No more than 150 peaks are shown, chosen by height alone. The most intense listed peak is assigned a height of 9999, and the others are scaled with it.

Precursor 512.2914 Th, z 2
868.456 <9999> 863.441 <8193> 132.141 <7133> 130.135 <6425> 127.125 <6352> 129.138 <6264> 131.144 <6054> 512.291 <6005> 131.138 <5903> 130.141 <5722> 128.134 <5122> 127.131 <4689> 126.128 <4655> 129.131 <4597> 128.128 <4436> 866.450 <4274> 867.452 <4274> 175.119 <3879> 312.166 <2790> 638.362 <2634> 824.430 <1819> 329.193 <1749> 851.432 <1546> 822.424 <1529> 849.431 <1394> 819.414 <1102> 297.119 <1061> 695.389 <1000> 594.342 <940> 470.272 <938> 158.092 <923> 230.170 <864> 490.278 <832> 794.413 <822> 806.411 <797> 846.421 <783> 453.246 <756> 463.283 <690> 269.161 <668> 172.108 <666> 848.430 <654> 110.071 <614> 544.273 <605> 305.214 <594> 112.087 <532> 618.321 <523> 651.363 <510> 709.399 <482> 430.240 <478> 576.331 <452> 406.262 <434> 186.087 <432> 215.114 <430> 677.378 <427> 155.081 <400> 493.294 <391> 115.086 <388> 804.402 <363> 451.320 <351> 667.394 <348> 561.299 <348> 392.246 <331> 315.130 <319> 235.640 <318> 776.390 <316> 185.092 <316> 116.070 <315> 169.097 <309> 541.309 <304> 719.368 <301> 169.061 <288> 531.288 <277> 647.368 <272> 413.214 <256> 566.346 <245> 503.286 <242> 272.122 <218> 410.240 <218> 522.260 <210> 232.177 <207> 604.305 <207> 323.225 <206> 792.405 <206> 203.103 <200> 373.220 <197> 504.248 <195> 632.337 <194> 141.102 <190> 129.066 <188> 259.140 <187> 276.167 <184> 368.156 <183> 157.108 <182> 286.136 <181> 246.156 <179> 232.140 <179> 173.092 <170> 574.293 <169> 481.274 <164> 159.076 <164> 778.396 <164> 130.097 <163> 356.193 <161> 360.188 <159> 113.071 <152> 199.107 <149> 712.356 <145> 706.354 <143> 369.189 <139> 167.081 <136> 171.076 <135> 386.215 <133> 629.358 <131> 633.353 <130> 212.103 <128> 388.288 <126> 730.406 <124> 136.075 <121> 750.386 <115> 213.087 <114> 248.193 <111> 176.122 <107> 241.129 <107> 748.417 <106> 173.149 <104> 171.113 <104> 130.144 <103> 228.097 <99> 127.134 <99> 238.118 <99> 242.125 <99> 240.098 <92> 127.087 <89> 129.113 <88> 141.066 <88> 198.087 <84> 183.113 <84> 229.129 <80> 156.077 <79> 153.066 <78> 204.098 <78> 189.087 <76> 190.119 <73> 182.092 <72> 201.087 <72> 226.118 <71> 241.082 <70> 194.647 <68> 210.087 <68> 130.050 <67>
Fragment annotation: 175.119 is y1, 232.140 is y2, 329.193 is y3, 430.240 is y4, 531.288 is y5, 618.321 is y6, 406.262 is b1, 493.294 is b2, 594.342 is b3, 695.389 is b4, 157.108 is y1-18, 158.092 is y1-17, 215.114 is y2-17, 312.166 is y3-17, 413.214 is y4-17, 576.331 is b3-18, 677.378 is b4-18, 566.346 is a3, 667.394 is a4, 503.286 is parent-18^2, 512.291 is parent^2, 112.087 is immonium R-17, 129.113 is immonium R, 305.214 is intact tag, 126.128 is tag reporter, 127.125 is tag reporter, 127.131 is tag reporter, 127.134 is tag reporter, 128.128 is tag reporter, 128.134 is tag reporter, 129.131 is tag reporter, 129.138 is tag reporter, 130.135 is tag reporter, 130.141 is tag reporter, 130.144 is tag reporter, 131.138 is tag reporter, 131.144 is tag reporter, 132.141 is tag reporter, 176.122 is y1+i
Sequence: [TMTpro]-TSTTPGR (0.99)
Modifications: a TMTpro tag on the N-terminus
Monoisotopic mass: 1022.5681 Da
Precursor mass error: +0.1 ppm
Matched intensity: 59%
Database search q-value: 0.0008
Protein: Microtubule-associated tumor suppressor 1 homolog (Mtus1, Q5HZI1)
Residues: 694-700
Precursor neutral mass: 1022.568 Da
Order not fixed by the main ion series: none

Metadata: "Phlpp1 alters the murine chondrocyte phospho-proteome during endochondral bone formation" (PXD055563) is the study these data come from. Species: Mus musculus. Sample conditions: material: chondrocytes; extract: total protein (unenriched); fraction: 07. Peptides were generated by digestion with trypsin. Measured on Orbitrap Fusion Lumos.